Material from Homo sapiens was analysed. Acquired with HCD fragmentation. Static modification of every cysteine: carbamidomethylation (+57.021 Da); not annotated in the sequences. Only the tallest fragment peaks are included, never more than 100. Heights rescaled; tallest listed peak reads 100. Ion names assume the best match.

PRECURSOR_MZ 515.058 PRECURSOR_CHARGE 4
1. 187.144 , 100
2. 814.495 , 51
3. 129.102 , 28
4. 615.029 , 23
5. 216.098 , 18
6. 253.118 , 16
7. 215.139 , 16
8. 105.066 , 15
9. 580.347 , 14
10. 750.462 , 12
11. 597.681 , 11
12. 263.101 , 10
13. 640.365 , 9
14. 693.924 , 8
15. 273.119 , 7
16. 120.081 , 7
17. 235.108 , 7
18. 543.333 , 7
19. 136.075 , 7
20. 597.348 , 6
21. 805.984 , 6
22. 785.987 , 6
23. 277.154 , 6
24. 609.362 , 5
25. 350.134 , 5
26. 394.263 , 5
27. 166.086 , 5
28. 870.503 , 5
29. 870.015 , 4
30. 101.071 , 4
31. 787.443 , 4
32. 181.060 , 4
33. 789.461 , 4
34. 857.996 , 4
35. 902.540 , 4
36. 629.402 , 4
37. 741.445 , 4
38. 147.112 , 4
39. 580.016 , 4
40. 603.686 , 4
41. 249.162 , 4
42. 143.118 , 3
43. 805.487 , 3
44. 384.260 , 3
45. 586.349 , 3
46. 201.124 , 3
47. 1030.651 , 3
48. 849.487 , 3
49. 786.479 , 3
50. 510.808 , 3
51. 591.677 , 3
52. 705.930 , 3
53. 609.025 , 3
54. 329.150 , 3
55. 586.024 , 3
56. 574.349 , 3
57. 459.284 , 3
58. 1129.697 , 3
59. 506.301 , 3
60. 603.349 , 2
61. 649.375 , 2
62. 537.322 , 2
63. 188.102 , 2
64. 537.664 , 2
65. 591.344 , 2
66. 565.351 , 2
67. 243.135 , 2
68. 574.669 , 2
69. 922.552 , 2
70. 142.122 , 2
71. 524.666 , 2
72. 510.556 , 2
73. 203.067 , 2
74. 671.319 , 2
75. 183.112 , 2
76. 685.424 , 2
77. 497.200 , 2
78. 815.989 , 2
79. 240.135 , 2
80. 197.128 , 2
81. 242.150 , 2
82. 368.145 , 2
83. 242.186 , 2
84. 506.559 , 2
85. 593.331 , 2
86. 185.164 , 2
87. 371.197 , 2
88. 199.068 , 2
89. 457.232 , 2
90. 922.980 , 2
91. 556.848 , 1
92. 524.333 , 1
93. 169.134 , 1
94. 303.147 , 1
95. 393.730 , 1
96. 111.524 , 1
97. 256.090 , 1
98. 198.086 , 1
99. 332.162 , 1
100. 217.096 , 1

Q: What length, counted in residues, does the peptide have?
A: 19 residues.

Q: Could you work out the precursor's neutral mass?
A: Evaluating 4 × (m/z − 1.00728) gives 2056.203 Da.

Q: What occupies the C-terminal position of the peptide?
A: K, that is, lysine.

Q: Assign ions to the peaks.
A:
y(1) 147.112
y(7)^2+ 394.263
y(8) 902.540
y(9) 1030.651
y(10) 1129.697
y(10)^2+ 565.351
y(11)^2+ 629.402
y(12)^2+ 693.924
y(13)^2+ 750.462
y(14)^2+ 785.987
y(14)^3+ 524.333
y(15)^2+ 814.495
y(15)^3+ 543.333
y(16)^3+ 586.024
y(17)^3+ 615.029
b(2) 215.139
y(1)-18 129.102
y(2)-17 201.124
y(10)-17^2+ 556.848
y(15)-18^2+ 805.487
y(15)-17^2+ 805.984
y(16)-17^2+ 870.015
b(2)-18 197.128
a(2) 187.144
prec-18^4+ 510.556
prec-17^4+ 510.808
internal SQ-28 188.102
internal SQ-18 198.086
internal SQ 216.098
internal GAI 242.150
internal KI 242.186
internal IE 243.135
internal SQG 273.119
imm. Q 101.071
y(14)^3+ isotope 524.666

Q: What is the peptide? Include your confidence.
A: TISQGAIEKVKDATRKIAK (99%)

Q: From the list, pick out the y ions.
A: y1, y7, y8, y9, y10, y11, y12, y13, y14, y15, y16 and y17.

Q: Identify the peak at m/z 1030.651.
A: What appears at m/z 1030.651 is y(9), namely the last 9 residues (KDATRKIAK), charge 1+.